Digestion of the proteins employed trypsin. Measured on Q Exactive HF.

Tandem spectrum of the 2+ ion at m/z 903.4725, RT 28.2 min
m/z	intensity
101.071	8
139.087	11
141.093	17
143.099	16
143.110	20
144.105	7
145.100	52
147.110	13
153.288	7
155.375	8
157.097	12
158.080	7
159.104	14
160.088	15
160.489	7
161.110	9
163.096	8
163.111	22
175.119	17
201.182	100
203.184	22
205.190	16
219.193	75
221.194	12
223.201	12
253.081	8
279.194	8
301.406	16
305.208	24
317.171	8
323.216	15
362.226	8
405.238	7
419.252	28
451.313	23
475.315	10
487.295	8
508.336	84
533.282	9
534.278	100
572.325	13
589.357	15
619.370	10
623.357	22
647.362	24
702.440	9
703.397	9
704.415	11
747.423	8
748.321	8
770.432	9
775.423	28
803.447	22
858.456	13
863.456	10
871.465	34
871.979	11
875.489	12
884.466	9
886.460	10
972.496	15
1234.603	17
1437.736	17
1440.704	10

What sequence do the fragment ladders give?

The precursor ion (m/z 903.4725, charge 2+) has a neutral mass of 1804.930 Da.

We read the y series from the C-terminus, starting from water plus a proton (19.018):
y1 451.313: +432.295 = K(+304.21)
y2 508.336: +57.023 = G
y3 623.357: +115.021 = possibly D
y4 770.432: +147.075 = F
y5 884.466: +114.034 = N
Last y -> MH+ (whole peptide): 921.47 = an unread stretch

b ladder as read from the N-terminus, with a proton (1.007) as the base:
b1 419.252: +418.245 = N with the terminal +304.21
b2 534.278: +115.026 = D
b3 647.362: +113.084 = L/I
b4 775.423: +128.061 = Q

Given the precursor mass, the b ion at 775.423 and the y ion at 884.466 break bonds that are 147.06 apart: M(+15.99)

These steps get as far as (itraq8)-NDLQM(ox)NF{115.021}GK(itraq8), leaving the gaps open. I and L are not distinguished.

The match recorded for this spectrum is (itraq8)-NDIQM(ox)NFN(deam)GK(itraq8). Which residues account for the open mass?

N(deam) weighs 115.027, for the gap of 115.021.
The peptide's calculated mass is 1804.924 Da.

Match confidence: confident, 99%
Fragment matches: 451.31 y1 | 508.34 y2 | 623.36 y3 | 770.43 y4 | 884.47 y5 | 419.25 b1 | 534.28 b2 | 647.36 b3 | 775.42 b4 | 858.46 b5-CH4SO | 972.50 b6-CH4SO | 619.37 a3 | 747.42 a4 | 871.47 precursor-CH4SO++ | 101.07 imm. Q | 305.21 intact tag